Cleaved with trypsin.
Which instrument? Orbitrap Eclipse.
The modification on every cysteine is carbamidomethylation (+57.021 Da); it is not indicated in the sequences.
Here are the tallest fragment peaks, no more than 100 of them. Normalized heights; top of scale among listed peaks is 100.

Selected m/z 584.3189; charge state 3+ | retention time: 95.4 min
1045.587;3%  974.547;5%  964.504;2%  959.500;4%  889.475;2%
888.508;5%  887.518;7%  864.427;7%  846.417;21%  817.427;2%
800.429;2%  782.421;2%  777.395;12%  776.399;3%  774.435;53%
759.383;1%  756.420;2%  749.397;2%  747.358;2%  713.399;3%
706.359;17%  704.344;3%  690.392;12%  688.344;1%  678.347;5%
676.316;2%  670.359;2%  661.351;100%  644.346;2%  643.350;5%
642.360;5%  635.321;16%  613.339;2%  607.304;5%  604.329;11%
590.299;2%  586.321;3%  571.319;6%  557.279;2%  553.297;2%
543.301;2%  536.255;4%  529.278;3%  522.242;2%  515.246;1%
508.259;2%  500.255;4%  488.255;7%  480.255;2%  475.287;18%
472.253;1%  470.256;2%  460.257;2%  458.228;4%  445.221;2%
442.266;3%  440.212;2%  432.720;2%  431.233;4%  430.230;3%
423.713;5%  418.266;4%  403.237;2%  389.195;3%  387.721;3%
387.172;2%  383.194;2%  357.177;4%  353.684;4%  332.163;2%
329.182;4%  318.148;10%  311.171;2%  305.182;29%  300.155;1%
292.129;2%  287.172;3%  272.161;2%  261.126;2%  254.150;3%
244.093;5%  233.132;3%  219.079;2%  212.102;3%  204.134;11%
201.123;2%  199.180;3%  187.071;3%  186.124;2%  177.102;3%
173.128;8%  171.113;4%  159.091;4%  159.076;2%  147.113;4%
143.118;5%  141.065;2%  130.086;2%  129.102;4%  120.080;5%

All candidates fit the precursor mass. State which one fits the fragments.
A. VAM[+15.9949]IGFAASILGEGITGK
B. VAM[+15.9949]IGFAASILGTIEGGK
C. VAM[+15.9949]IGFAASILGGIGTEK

A = VAM[+15.9949]IGFAASILGEGITGK. Matches among the b and y ions: 20 for A, 17 for B and 16 for C.

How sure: 99%
Peak annotations:
imm F: 120.08
y1-H2O: 129.10
y1-NH3: 130.09
int AS-H2O: 141.07
a2: 143.12
y1: 147.11
int AS: 159.08
b2: 171.11
y2-H2O: 186.12
int GE: 187.07
y4-NH3^2: 201.12
y2: 204.13
int AM[+15.9949]: 219.08
int M[+15.9949]I-CO: 233.13
int GEG: 244.09
b3-CH4SO: 254.15
int M[+15.9949]I: 261.13
int ASI: 272.16
y3-H2O: 287.17
int LGE: 300.16
y3: 305.18
b3: 318.15
int GITG: 329.18
int AM[+15.9949]I: 332.16
int LGEG: 357.18
y8^2: 387.72
a4: 403.24
y4: 418.27
b4: 431.23
a5: 460.26
y5: 475.29
b5: 488.26
y6-H2O: 586.32
y6: 604.33
b6: 635.32
b7-CH4SO: 642.36
y7: 661.35
b7-H2O: 688.34
b7: 706.36
b8-CH4SO: 713.40
a8: 749.40
y8-H2O: 756.42
b8-H2O: 759.38
y8: 774.44
b8: 777.40
b9-CH4SO: 800.43
y17-H2O^2: 817.43
b9-H2O: 846.42
b9: 864.43
y9: 887.52
b10-H2O: 959.50
y10: 974.55
y11: 1045.59